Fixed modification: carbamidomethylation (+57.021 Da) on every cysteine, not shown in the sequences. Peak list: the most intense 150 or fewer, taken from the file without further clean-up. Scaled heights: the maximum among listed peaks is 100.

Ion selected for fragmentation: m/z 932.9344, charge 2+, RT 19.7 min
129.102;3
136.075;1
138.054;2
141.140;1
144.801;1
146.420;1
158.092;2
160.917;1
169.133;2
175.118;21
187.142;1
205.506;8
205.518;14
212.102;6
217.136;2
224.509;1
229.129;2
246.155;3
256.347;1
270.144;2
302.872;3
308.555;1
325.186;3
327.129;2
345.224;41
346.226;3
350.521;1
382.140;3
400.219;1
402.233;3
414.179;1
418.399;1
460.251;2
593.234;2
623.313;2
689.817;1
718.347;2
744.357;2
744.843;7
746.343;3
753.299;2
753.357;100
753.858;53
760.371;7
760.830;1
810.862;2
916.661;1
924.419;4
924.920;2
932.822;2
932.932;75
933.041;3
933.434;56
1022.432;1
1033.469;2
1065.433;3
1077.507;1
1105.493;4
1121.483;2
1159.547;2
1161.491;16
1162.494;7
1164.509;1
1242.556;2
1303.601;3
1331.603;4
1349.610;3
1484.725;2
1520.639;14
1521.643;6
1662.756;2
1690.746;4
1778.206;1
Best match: IMDPNIVGNEHYDVAR, carrying a sodium ion in place of a proton (+21.982 Da) at an undetermined site - 0.90
Protein match: ATP synthase F(1) complex catalytic subunit beta, mitochondrial (Atp5f1b, P56480)
Species: Mus musculus
Marked peaks: immonium Y = 136.075 | y(1)-NH3 = 158.092 | y(1) = 175.118 | a(2) = 217.136 | y(2)-NH3 = 229.129 | y(2) = 246.155 | int PNI = 325.186 | y(3) = 345.224 | y(3) iso1 = 346.226 | b(3) = 382.140 | y(4) = 460.251 | b(5) = 593.234 | y(5) = 623.313 | y(6) = 760.371 | b(13)²⁺ = 760.830 | prec-NH3²⁺ = 924.419 | prec-NH3²⁺ iso1 = 924.920 | prec²⁺ = 932.932 | prec²⁺ iso1 = 933.434 | b(10) = 1105.493 | y(10) = 1159.547 | b(11) = 1242.556 | b(13) = 1520.639 | b(13) iso1 = 1521.643 | a(15) = 1662.756 | b(15) = 1690.746

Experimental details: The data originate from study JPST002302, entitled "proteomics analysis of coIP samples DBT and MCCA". The sample is from Mus musculus. Conditions of this sample: genotype: wild type; treatment: IgG control pull-down. The proteins had been digested by trypsin. MS2 spectra: HCD, acquired on Q Exactive.